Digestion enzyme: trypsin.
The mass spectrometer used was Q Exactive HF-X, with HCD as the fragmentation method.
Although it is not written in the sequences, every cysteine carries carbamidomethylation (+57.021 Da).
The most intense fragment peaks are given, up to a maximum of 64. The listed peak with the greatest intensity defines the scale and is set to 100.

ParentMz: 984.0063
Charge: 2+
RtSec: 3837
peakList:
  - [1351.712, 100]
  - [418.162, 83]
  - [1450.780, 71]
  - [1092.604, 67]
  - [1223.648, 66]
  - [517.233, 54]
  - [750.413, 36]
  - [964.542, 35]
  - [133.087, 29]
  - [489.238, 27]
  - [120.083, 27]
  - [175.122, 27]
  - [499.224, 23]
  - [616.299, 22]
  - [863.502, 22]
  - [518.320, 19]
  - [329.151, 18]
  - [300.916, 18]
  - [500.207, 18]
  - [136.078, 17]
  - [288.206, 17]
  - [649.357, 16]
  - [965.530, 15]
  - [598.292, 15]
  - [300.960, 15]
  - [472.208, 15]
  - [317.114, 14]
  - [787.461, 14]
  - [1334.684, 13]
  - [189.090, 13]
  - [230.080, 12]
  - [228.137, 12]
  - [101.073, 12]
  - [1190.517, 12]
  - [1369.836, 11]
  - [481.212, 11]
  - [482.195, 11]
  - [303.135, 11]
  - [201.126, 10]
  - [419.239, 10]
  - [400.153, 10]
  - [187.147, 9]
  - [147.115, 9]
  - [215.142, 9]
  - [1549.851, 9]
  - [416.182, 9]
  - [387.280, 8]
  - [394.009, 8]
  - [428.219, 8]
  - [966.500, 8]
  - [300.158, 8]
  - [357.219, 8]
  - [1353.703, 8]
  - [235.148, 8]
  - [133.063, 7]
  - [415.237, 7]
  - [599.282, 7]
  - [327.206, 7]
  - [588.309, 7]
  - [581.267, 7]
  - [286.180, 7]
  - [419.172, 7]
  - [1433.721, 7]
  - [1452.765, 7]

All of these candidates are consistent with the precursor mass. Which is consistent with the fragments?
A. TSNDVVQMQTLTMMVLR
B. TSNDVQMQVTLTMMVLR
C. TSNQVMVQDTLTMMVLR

The answer is A. Matched ions (b and y): 16 for A, 12 for B and 8 for C.

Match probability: 0.99
Peak assignments:
y11 1351.712
b4 418.162
y12 1450.780
y9 1092.604
y10 1223.648
b5 517.233
y6 750.413
y8 964.542
a5 489.238
y1 175.122
b5-H2O 499.224
b6 616.299
y7 863.502
y4 518.320
int(NDV) 329.151
b5-NH3 500.207
y2 288.206
y5 649.357
b6-H2O 598.292
int(SND) 317.114
y11-NH3 1334.684
b2 189.090
int(ND) 230.080
int(VQ) 228.137
immonium Q 101.073
b3 303.135
b4-H2O 400.153
int(TL-CO) 187.147
int(TL) 215.142
y13 1549.851
int(SNDV) 416.182
y3 387.280
int(NDVV) 428.219
b6-NH3 599.282
int(VVQ) 327.206
a6 588.309